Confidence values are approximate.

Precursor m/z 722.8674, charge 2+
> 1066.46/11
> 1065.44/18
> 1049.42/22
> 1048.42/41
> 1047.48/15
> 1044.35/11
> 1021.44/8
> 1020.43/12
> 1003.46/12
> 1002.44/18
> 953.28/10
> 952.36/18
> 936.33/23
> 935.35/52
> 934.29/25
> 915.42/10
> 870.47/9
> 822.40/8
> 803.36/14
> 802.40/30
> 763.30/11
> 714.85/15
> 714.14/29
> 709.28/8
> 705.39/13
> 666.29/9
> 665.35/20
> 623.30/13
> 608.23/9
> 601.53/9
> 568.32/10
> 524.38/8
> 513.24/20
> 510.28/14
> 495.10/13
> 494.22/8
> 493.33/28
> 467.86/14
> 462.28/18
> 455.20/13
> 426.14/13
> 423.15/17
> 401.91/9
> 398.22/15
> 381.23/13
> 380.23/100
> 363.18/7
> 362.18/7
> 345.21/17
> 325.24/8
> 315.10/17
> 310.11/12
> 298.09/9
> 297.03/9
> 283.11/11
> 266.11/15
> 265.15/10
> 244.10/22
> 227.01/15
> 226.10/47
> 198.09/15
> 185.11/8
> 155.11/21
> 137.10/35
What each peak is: 137.10 is y1-H2O, 155.11 is y1, 226.10 is b2-H2O, 244.10 is b2, 265.15 is y2-H2O, 266.11 is y2-NH3, 283.11 is y2, 297.03 is b3-H2O, 298.09 is b3-NH3, 315.10 is b3, 362.18 is y3-H2O, 363.18 is y3-NH3, 380.23 is y3, 381.23 is y3 iso1, 401.91 is y7^2, 426.14 is b4-NH3, 493.33 is y4, 494.22 is y4 iso1, 513.24 is b5-NH3, 524.38 is b10-H2O^2, 601.53 is y11^2, 608.23 is y5, 665.35 is y6, 666.29 is y6 iso1, 763.30 is b7-NH3, 802.40 is y7, 803.36 is y7 iso1, 915.42 is y8, 934.29 is b9-H2O, 935.35 is b9-NH3, 936.33 is b9-NH3 iso1, 952.36 is b9, 953.28 is b9 iso1, 1002.44 is y9, 1003.46 is y9 iso1, 1047.48 is b10-H2O, 1048.42 is b10-NH3, 1049.42 is b10-NH3 iso1, 1065.44 is b10, 1066.46 is b10 iso1
Suggested sequence: QDAQSLHGDIPQK[+8.0142] (0.99)
Modifications: a heavy SILAC label on K13; Elemental formula: C54[13C]6H97N17[15N]2O22; Bond coverage: 11 of 12; Source protein: Nucleolar RNA helicase 2 (DDX21, Q9NR30); Taxon: Homo sapiens; Neutral mass: 1443.720 Da

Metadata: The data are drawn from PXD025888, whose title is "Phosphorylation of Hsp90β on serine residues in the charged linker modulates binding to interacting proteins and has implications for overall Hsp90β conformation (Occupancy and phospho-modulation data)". Taxon: Homo sapiens. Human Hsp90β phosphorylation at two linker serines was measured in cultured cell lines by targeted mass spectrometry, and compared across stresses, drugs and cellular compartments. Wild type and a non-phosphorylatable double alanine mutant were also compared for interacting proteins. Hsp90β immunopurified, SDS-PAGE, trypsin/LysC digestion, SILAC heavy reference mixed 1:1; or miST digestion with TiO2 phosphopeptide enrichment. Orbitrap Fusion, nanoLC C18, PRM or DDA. Recorded on Orbitrap Fusion. Fragment m/z values are accurate only to about 0.5.